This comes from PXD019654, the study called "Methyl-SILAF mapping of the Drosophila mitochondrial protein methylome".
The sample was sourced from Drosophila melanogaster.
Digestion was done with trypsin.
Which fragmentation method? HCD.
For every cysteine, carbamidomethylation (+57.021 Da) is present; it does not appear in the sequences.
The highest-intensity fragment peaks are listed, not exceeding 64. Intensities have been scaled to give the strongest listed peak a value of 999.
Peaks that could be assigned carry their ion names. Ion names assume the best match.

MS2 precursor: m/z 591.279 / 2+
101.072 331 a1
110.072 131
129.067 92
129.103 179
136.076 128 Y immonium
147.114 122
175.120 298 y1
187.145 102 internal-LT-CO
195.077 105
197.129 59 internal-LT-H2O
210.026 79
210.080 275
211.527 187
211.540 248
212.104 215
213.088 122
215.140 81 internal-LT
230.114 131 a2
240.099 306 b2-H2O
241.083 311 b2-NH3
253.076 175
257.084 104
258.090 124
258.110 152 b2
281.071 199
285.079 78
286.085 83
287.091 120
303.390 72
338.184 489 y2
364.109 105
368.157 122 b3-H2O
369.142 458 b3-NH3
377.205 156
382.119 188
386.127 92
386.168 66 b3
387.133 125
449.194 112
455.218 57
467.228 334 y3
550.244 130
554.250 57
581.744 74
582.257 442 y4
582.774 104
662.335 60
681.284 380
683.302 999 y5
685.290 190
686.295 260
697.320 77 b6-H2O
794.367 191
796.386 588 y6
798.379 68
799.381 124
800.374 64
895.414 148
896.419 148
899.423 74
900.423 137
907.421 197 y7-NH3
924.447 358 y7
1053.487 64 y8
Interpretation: QEQLTDEYR
Chance of being right: 99%
Calculated mass: 1180.5360 Da | Matched intensity: 51% | Bond coverage: 8 of 8 | From protein: Glutathione S transferase T1 (GstT1, Q7K0B6) | Organism: Drosophila melanogaster | Order taken from the database: none